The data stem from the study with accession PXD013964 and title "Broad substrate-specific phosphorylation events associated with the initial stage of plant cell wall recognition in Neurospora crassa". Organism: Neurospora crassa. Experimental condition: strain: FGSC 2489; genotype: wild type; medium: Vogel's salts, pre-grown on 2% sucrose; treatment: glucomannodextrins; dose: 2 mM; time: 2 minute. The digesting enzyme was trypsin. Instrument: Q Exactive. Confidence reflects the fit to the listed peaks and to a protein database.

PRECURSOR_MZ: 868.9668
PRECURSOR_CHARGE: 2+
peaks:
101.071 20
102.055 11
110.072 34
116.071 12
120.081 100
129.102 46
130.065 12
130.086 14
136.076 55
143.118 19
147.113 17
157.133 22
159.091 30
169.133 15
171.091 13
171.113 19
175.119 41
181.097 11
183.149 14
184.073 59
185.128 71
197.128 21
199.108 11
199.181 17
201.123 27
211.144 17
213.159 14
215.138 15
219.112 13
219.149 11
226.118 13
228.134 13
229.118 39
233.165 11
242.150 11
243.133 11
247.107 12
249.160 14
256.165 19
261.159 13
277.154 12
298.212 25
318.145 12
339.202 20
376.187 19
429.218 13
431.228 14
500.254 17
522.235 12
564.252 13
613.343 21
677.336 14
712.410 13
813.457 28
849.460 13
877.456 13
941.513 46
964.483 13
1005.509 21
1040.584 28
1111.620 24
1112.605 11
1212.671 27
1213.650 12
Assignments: 175.119 y1 +R | 564.252 y5 | 677.336 y6 +L | 877.456 y8 +TV | 1005.509 y9 +Q | 185.128 b2 +LA | 298.212 b3 +L | 429.218 y4-CH4SO | 500.254 y5-CH4SO | 613.343 y6-CH4SO | 712.410 y7-CH4SO | 813.457 y8-CH4SO | 941.513 y9-CH4SO | 1040.584 y10-CH4SO | 1111.620 y11-CH4SO | 1212.671 y12-CH4SO | 157.133 a2 | 101.071 imm Q | 136.076 imm Y
Ranked matches: {"LALYTAVQTVLANGM(+15.99)R": 0.90}
Modified residues: oxidation on M15
Calculated monoisotopic mass: 1735.9291 Da
Error: -5.8 ppm
Intensity explained: 37%
Cleavages seen: 7 of 15
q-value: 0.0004
Organism: Neurospora crassa
Neutral mass: 1735.919 Da
Order taken from the database: L1-A2, Y4-V7, T9-V10, A12-M15